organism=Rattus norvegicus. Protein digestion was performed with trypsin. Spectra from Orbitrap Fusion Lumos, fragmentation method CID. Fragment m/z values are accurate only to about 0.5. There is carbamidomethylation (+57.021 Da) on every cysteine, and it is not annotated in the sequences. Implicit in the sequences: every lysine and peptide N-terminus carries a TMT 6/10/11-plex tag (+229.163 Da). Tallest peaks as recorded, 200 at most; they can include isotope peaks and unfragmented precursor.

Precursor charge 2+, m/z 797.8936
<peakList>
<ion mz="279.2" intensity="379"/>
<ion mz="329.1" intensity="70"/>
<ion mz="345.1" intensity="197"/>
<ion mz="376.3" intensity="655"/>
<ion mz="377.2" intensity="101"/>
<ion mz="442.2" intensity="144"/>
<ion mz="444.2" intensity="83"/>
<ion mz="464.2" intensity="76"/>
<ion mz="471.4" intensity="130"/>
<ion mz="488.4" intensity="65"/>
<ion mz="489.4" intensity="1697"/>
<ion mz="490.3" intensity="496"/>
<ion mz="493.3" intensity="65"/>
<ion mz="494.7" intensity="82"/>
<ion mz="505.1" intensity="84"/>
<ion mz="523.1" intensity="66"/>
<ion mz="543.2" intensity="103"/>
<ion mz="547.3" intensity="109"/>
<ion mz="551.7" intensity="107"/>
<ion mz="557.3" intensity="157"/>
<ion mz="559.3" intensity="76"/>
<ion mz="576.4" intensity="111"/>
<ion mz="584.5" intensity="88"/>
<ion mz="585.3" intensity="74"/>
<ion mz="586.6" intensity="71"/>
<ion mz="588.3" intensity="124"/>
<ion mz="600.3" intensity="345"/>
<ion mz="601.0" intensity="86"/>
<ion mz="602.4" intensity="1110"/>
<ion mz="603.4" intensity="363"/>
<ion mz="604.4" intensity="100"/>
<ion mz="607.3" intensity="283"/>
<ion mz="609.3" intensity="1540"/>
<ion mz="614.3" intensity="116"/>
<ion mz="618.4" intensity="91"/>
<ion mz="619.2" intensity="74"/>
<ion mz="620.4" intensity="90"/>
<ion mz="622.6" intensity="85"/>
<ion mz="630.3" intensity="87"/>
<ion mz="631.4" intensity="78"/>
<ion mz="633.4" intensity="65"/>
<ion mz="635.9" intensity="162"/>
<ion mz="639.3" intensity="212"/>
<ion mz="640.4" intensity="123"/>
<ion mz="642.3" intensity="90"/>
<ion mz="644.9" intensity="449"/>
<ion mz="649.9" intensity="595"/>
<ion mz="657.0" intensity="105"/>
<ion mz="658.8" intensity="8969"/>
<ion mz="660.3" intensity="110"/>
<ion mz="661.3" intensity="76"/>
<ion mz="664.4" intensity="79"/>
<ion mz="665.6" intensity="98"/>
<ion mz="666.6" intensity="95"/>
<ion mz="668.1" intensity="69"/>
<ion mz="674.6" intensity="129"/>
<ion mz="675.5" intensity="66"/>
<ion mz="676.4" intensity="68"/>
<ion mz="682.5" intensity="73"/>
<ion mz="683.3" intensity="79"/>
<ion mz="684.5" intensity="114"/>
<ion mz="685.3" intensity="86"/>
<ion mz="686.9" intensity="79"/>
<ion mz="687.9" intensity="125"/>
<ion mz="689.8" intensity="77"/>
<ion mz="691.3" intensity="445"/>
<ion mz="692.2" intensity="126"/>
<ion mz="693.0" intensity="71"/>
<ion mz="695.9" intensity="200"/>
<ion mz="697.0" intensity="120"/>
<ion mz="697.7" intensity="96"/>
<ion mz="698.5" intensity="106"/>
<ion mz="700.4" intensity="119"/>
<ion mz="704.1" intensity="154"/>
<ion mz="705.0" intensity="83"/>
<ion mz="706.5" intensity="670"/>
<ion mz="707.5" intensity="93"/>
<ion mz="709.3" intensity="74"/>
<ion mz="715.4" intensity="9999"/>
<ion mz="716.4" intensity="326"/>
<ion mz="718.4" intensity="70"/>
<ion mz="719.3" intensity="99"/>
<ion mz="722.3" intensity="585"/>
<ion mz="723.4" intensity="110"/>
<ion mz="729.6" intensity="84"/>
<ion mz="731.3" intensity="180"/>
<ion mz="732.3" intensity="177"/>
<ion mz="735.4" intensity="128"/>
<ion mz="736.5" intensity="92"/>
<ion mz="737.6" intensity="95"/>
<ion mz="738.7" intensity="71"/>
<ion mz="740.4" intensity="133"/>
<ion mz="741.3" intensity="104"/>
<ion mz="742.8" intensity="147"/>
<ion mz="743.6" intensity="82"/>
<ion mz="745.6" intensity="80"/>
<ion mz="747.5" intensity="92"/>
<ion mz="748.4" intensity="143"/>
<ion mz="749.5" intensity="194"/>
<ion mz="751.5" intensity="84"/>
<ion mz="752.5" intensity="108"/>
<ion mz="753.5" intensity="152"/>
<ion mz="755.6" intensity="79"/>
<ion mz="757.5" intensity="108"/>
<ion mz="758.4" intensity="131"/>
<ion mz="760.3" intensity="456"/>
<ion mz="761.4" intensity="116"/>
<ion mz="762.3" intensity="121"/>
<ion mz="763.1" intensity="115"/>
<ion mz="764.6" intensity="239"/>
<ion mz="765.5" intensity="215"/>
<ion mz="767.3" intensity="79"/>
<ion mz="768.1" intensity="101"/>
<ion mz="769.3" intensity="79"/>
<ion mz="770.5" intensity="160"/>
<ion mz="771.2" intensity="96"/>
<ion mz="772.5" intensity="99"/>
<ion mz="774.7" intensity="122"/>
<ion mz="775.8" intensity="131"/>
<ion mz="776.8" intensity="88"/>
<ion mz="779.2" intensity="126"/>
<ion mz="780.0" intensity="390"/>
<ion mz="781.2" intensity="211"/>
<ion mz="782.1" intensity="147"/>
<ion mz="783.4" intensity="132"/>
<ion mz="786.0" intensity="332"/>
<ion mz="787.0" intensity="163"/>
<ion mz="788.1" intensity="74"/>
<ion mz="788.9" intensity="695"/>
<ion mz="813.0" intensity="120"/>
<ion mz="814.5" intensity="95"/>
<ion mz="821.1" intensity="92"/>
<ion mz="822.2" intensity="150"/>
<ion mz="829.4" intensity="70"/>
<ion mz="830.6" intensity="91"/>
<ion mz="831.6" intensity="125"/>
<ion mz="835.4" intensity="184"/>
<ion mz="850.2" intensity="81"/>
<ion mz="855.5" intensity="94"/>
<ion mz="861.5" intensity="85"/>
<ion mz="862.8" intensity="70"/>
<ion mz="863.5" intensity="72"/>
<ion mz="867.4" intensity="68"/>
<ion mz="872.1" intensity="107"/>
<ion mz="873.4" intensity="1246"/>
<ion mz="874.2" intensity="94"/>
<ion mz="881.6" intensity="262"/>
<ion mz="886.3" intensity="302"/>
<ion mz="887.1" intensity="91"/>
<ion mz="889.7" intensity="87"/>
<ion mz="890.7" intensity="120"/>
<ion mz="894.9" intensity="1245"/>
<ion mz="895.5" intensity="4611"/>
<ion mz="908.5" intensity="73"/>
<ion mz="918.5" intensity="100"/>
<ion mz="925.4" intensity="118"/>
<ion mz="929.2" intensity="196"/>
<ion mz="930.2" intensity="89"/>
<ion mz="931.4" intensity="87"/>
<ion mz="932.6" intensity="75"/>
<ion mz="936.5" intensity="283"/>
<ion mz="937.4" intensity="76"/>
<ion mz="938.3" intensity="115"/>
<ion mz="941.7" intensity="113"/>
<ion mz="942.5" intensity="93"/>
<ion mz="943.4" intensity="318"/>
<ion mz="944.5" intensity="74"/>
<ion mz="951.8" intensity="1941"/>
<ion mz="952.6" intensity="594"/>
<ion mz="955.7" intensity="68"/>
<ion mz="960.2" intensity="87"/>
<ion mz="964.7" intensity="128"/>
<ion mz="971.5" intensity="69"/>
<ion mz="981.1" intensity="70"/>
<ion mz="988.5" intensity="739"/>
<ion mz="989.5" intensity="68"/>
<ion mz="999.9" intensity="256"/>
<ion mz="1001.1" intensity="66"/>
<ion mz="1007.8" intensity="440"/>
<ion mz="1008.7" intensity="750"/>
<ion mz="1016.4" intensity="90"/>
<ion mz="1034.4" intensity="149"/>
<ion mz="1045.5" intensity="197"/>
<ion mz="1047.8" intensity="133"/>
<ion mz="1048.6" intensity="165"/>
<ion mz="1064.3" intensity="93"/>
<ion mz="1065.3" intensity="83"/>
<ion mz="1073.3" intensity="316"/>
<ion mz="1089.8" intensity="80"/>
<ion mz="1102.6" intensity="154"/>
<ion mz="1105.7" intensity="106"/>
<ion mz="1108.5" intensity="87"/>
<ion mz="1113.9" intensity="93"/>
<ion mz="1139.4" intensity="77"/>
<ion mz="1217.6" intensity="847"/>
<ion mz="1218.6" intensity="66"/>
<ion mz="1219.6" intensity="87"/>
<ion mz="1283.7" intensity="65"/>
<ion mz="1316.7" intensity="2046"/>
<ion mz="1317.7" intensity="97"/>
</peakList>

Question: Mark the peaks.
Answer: y2 +LF 279.2 | y6 607.3 | y7 +D 722.3 | y9 +TL 936.5 | b5 760.3 | b6 +L 873.4 | b7 +D 988.5 | b10 +GGD 1217.6 | b11 +V 1316.7 | prec-H2O++ 788.9 | y7 isotope 723.4 | b5 isotope 761.4 | b6 isotope 874.2 | y9 isotope 937.4 | b10 isotope 1218.6 | b11 isotope 1317.7

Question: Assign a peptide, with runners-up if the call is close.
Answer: DENATLDGGDVLF (prob. 0.99)

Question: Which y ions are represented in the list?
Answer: y2, y6, y7 and y9.

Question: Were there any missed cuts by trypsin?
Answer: No.

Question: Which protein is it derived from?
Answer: N(G),N(G)-dimethylarginine dimethylaminohydrolase 1 (Ddah1, O08557), residues 121 to 133.